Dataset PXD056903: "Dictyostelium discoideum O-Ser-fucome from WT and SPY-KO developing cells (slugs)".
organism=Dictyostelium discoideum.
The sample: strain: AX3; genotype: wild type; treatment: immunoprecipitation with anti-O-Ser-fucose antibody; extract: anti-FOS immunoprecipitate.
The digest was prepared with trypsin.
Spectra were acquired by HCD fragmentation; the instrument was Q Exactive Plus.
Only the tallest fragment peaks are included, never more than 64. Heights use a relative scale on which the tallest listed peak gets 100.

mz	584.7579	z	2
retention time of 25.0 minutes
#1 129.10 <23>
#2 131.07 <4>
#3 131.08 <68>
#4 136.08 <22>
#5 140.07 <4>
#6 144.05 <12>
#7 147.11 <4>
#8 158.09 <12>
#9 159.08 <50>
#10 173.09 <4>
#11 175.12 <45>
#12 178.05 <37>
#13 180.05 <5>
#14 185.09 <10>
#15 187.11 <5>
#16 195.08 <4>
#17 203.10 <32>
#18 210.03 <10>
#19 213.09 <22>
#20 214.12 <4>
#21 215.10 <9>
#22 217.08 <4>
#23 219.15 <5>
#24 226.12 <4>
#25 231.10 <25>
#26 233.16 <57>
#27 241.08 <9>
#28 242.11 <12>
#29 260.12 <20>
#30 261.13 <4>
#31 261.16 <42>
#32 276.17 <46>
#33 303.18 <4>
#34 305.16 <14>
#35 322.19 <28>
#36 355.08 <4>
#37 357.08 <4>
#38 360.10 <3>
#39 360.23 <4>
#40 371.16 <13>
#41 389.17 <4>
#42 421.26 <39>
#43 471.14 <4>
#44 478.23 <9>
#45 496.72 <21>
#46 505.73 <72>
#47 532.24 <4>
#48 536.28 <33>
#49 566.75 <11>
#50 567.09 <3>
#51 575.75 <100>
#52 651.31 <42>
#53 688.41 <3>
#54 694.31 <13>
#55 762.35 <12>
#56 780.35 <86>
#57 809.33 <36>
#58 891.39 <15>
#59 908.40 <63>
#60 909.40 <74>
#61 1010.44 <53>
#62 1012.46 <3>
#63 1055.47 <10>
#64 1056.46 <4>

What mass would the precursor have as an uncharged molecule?
Mass (neutral) 1167.501 Da, computed as (m/z − 1.00728) × 2.

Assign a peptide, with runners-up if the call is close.
#1 SATEEDDVFR (confident)

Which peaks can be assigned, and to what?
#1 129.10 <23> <unknown>
#2 131.07 <4> <unknown>
#3 131.08 <68> <a2>
#4 136.08 <22> <unknown>
#5 140.07 <4> <unknown>
#6 144.05 <12> <unknown>
#7 147.11 <4> <unknown>
#8 158.09 <12> <y1-17>
#9 159.08 <50> <b2>
#10 173.09 <4> <internal-AT>
#11 175.12 <45> <y1>
#12 178.05 <37> <unknown>
#13 180.05 <5> <unknown>
#14 185.09 <10> <unknown>
#15 187.11 <5> <internal-DV-28>
#16 195.08 <4> <unknown>
#17 203.10 <32> <internal-TE-28>
#18 210.03 <10> <unknown>
#19 213.09 <22> <internal-TE-18>
#20 214.12 <4> <unknown>
#21 215.10 <9> <internal-DV>
#22 217.08 <4> <unknown>
#23 219.15 <5> <unknown>
#24 226.12 <4> <unknown>
#25 231.10 <25> <internal-TE>
#26 233.16 <57> <unknown>
#27 241.08 <9> <unknown>
#28 242.11 <12> <b3-18>
#29 260.12 <20> <b3>
#30 261.13 <4> <unknown>
#31 261.16 <42> <unknown>
#32 276.17 <46> <unknown>
#33 303.18 <4> <unknown>
#34 305.16 <14> <y2-17>
#35 322.19 <28> <y2>
#36 355.08 <4> <unknown>
#37 357.08 <4> <unknown>
#38 360.10 <3> <internal-EDD>
#39 360.23 <4> <unknown>
#40 371.16 <13> <b4-18>
#41 389.17 <4> <b4>
#42 421.26 <39> <y3>
#43 471.14 <4> <unknown>
#44 478.23 <9> <unknown>
#45 496.72 <21> <y8-18^2+>
#46 505.73 <72> <y8^2+>
#47 532.24 <4> <y9-18^2+>
#48 536.28 <33> <y4>
#49 566.75 <11> <unknown>
#50 567.09 <3> <unknown>
#51 575.75 <100> <precursor-18^2+>
#52 651.31 <42> <y5>
#53 688.41 <3> <unknown>
#54 694.31 <13> <unknown>
#55 762.35 <12> <y6-18>
#56 780.35 <86> <y6>
#57 809.33 <36> <unknown>
#58 891.39 <15> <y7-18>
#59 908.40 <63> <unknown>
#60 909.40 <74> <y7>
#61 1010.44 <53> <y8>
#62 1012.46 <3> <unknown>
#63 1055.47 <10> <unknown>
#64 1056.46 <4> <unknown>

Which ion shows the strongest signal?
mz=575.75; ion=precursor-18^2+; description=the whole peptide after loss of water

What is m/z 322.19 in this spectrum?
m/z 322.19 corresponds to y2, i.e. the last 2 residues (FR), charge 1+.

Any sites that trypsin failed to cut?
None were missed.

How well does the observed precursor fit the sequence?
Calculated m/z 584.7595 implies an error of -2.7 ppm.